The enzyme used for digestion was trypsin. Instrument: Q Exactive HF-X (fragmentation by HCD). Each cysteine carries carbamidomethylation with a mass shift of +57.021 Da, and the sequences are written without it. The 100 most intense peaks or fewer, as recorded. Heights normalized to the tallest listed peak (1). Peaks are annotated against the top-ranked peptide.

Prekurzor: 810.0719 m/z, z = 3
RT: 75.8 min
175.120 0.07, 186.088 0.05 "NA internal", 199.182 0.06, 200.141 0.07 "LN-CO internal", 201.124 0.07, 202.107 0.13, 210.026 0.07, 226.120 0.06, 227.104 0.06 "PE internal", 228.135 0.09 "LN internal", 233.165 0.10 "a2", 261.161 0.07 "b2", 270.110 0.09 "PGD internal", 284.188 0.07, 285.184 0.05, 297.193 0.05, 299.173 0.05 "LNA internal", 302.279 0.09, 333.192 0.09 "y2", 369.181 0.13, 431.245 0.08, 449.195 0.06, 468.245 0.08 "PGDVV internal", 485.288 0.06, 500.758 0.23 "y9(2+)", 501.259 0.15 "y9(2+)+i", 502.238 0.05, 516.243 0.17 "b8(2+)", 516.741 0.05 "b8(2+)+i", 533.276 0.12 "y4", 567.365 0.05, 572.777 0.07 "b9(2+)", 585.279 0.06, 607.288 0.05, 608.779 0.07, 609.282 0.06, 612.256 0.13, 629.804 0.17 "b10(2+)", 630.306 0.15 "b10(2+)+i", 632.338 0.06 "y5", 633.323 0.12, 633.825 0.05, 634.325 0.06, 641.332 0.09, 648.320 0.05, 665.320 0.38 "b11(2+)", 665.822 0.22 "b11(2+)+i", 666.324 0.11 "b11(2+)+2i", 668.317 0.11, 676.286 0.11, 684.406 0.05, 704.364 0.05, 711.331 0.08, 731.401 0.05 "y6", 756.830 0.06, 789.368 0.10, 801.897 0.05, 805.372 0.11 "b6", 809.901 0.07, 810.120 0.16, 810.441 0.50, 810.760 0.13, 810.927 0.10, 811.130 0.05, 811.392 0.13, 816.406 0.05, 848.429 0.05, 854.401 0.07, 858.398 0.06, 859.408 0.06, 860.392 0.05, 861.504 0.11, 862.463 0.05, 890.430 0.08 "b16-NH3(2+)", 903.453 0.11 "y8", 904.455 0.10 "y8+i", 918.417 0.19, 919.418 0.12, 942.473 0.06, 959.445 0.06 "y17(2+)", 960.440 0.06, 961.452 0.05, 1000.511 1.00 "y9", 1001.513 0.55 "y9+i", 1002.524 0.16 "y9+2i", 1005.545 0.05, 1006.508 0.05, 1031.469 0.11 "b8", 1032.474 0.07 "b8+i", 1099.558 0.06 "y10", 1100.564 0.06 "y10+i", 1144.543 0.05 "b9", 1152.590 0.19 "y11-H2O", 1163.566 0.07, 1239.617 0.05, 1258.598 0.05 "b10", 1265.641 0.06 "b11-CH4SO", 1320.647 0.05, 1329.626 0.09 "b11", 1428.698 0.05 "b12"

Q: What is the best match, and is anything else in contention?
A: IFLHM[Oxidation]M[Oxidation]PELNAVPGDVVAEWK 99%

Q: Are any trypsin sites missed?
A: Missed cleavages: none.